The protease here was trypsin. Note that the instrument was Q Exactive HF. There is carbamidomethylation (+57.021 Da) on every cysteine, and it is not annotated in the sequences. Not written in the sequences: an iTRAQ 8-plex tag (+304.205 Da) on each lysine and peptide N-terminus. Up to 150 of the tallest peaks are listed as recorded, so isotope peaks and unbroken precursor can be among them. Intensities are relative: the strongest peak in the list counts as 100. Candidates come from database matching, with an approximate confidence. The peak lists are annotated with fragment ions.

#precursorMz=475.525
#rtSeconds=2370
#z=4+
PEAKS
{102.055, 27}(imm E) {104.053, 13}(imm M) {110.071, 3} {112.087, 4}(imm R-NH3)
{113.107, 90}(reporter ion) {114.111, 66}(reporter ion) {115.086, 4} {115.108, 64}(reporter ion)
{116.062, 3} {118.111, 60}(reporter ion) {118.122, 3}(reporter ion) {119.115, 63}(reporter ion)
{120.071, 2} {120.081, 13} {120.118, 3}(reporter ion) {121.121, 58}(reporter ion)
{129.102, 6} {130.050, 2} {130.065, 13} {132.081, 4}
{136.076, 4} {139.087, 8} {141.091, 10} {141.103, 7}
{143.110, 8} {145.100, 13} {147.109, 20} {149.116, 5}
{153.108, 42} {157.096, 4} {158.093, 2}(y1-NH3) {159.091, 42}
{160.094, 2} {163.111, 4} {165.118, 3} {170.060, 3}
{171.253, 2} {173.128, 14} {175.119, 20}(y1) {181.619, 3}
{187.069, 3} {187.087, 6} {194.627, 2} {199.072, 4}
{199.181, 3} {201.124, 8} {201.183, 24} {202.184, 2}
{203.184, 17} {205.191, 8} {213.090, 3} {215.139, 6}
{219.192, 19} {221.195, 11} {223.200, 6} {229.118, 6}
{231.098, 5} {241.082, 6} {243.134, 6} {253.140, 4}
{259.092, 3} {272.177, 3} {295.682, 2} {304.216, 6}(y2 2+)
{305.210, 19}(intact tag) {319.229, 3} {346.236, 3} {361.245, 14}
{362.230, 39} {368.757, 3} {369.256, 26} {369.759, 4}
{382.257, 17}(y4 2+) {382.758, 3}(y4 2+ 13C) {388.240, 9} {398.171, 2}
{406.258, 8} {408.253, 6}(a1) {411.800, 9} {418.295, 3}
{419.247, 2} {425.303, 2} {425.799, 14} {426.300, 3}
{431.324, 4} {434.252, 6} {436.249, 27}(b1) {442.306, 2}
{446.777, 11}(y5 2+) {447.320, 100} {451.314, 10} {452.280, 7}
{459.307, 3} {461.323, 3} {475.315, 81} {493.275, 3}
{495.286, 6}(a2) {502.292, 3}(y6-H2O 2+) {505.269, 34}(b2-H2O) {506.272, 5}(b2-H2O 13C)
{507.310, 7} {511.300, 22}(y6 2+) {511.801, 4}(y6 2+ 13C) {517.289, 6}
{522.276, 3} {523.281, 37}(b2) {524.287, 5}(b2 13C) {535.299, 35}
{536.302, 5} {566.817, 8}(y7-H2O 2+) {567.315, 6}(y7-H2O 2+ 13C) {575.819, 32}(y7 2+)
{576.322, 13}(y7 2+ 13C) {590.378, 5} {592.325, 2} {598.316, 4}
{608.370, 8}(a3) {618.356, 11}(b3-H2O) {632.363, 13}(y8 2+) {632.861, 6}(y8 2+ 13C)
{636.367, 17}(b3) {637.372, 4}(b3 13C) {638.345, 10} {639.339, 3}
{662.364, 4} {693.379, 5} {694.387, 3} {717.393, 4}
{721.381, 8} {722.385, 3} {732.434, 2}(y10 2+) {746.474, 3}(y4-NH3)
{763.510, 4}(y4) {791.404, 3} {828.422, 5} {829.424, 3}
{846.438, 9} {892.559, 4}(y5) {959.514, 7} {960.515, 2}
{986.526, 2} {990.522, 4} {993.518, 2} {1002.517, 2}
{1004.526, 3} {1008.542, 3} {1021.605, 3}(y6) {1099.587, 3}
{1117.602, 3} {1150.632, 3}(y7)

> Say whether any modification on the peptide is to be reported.
None to report.

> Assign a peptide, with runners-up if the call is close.
MSLIEEEGVKR
P(correct): 0.99

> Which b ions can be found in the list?
b1, b2 and b3.

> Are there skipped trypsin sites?
1, after K10.